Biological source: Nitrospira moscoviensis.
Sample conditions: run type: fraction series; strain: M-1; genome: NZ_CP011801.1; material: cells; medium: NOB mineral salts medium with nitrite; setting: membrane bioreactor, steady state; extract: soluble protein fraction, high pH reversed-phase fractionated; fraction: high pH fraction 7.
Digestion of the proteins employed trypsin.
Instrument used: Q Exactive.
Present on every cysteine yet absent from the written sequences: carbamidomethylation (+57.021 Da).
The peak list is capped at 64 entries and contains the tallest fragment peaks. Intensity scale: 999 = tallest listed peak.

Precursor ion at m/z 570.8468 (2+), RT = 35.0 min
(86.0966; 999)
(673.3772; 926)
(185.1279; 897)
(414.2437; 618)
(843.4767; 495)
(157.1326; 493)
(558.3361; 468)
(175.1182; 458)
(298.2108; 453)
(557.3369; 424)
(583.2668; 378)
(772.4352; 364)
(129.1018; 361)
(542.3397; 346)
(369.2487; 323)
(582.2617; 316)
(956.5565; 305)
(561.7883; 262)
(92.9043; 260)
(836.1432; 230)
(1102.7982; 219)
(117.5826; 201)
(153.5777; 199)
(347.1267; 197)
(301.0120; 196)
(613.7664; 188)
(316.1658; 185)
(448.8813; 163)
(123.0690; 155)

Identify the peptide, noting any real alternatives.
ALLAVMKPAAR
Conf.: 99%
Alternatives: none

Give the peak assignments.
86.0966 = imm L/I | 673.3772 = y6 | 185.1279 = b2 | 414.2437 = y4 | 843.4767 = y8 | 157.1326 = a2 | 175.1182 = y1 | 298.2108 = b3 | 772.4352 = y7 | 542.3397 = y5 | 369.2487 = b4 | 956.5565 = y9